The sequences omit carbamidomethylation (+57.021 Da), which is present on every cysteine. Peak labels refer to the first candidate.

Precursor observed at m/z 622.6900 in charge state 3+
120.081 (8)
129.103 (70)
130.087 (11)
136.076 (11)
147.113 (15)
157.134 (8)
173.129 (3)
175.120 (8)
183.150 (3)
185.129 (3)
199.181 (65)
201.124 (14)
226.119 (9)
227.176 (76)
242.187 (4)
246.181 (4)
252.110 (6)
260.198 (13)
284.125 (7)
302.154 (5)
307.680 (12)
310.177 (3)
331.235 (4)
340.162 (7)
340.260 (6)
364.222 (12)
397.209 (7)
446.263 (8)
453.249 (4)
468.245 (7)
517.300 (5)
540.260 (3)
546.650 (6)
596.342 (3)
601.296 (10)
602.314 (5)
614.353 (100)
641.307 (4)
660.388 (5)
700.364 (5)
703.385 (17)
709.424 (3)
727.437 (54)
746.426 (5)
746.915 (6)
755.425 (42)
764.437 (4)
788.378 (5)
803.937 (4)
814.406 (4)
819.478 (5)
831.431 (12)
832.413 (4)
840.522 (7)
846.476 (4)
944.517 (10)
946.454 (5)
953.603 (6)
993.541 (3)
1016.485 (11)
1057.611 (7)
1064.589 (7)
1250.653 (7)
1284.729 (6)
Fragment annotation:
y1 147.113
y2 260.198
y4 446.263
y7 831.431
y8 944.517
y9 1057.611
y11 1284.729
y13²⁺ 755.425
y14²⁺ 819.478
y14³⁺ 546.650
b14²⁺ 803.937
y1-H2O 129.103
y1-NH3 130.087
y2-H2O 242.187
y6-NH3 700.364
y7-NH3 814.406
y13-H2O²⁺ 746.426
y13-NH3²⁺ 746.915
a2 201.124
int PQN 340.162
int LLI 340.260
int PQNL 453.249
Hits:
* DLKPQNLLINRN[+0.9840]GELK (confidence 0.90)
Elemental formula: C81H140N24O26 | Theoretical neutral mass: 1865.0371 Da | Protein: Cyclin-dependent kinase 5 (CDK5, Q00535) | Location: 126-141 | Neutral mass: 1865.048 Da

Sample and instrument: Material from Homo sapiens was analysed. Sample details: run type: fraction series; strain: HEK293; material: cells; dose: 250 µg peptide; fraction: 05. The protein sample was treated with trypsin for digestion. Fragmentation type: HCD.